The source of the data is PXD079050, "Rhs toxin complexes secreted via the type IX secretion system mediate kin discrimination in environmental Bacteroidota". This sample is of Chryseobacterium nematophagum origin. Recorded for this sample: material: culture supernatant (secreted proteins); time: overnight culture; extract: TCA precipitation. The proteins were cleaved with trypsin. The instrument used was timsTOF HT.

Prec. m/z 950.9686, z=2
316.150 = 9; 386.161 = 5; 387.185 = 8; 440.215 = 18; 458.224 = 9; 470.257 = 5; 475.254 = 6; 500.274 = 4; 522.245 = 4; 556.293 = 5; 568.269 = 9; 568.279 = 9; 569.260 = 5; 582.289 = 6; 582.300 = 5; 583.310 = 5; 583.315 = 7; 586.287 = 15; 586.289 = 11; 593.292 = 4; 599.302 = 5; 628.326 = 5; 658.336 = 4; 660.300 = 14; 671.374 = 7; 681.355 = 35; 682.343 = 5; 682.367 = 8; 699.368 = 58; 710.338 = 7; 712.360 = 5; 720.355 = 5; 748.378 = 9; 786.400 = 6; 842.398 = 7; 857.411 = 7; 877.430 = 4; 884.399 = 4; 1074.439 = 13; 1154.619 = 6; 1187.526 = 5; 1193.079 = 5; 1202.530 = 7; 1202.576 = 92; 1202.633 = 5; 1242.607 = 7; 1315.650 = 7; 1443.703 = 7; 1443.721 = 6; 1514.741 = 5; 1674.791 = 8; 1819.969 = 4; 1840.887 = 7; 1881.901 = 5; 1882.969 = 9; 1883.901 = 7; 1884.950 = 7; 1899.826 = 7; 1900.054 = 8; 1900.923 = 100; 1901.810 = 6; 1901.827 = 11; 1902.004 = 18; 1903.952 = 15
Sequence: TVDAAQLPFTFGEEFTK
ID confidence: high, 90%
PTMs: none
Formula: C88H129N19O28
Calculated monoisotopic mass: 1899.9254 Da
Error: -1.5 ppm
Matched intensity: 43%
Bond coverage: 7 of 16
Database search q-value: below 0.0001
Neutral mass: 1899.923 Da
Order not fixed by the main ion series: T1-D3, P8-T10, G12-K17
Fragment ions:
y6 710.34
y7 857.41
y10 1202.58
y11 1315.65
y11^2 658.34
y12 1443.72
y13 1514.74
b3 316.15
b4 387.19
b5 458.22
b6 586.29
b7 699.37
y15-NH3^2 842.40
b5-H2O 440.22
b6-H2O 568.27
b6-NH3 569.26
b7-H2O 681.36
b7-NH3 682.34
a7 671.37